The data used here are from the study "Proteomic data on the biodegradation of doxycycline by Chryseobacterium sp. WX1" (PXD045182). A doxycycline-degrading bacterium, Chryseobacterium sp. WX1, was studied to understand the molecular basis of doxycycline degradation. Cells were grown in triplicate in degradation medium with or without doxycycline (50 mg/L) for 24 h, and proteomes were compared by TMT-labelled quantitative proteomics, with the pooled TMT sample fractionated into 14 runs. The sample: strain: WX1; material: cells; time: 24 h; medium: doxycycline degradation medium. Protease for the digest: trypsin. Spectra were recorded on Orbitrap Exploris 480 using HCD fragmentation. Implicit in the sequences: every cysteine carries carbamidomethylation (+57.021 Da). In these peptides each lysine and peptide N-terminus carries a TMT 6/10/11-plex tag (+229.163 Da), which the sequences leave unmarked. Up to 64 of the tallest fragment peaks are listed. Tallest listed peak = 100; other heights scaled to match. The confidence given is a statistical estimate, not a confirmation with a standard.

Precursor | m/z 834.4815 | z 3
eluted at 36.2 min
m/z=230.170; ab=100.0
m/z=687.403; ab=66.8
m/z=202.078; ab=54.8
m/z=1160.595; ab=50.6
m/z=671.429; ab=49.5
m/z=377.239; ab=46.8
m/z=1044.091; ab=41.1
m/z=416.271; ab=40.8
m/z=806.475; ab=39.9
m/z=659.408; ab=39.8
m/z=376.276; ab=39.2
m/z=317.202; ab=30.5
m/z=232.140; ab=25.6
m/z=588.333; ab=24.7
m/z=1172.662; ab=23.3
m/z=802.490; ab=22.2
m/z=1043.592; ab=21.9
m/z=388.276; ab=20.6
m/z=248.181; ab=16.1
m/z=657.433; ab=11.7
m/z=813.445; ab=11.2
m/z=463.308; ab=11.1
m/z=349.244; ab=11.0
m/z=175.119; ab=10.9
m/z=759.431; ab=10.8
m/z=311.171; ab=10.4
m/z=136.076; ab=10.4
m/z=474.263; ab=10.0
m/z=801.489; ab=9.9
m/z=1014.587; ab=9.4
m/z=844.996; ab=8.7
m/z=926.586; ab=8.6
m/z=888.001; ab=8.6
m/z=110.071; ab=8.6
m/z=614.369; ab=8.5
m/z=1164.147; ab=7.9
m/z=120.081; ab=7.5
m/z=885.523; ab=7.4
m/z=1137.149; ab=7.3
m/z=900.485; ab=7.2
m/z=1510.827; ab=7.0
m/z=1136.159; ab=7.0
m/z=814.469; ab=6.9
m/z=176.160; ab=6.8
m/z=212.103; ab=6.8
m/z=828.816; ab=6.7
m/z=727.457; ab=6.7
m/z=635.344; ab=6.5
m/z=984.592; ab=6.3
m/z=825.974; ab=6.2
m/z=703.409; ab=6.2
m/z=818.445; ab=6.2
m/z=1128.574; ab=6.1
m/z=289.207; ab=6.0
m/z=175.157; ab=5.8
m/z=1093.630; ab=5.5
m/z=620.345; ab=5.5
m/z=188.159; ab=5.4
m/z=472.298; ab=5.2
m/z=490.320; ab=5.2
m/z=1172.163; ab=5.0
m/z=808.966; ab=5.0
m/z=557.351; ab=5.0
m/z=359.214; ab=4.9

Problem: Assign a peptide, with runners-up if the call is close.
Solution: SVPTISAVKPYSPLELEGR
Certainty: 0.99
Not ruled out: none in contention

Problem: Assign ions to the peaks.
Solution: 136.076 Y immonium; 175.119 y1; 230.170 whole tag; 232.140 y2; 289.207 a1; 317.202 b1; 388.276 a2; 416.271 b2; 474.263 y4; 614.369 b4; 671.429 b9++; 727.457 b5; 759.431 y11++; 801.489 b11++; 808.966 y12++; 813.445 y7; 828.816 precursor-NH3+++; 844.996 b12++; 885.523 b7; 888.001 y14++; 900.485 y8; 984.592 b8; 1014.587 b15++; 1043.592 y17++; 1044.091 y17++ iso1; 1160.595 y10

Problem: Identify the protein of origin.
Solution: cytochrome-c oxidase (AOB46_09580, A0A0N0ZYB0, Chryseobacterium indologenes), residues 548 to 566 (shared; other genes: 3).

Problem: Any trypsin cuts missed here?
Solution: It has none.

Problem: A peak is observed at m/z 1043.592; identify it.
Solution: m/z 1043.592 is y17++: the last 17 residues (PTISAVKPYSPLELEGR), charge 2+.

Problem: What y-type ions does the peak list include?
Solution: y1, y2, y4, y7, y8, y10, y11, y12, y14 and y17.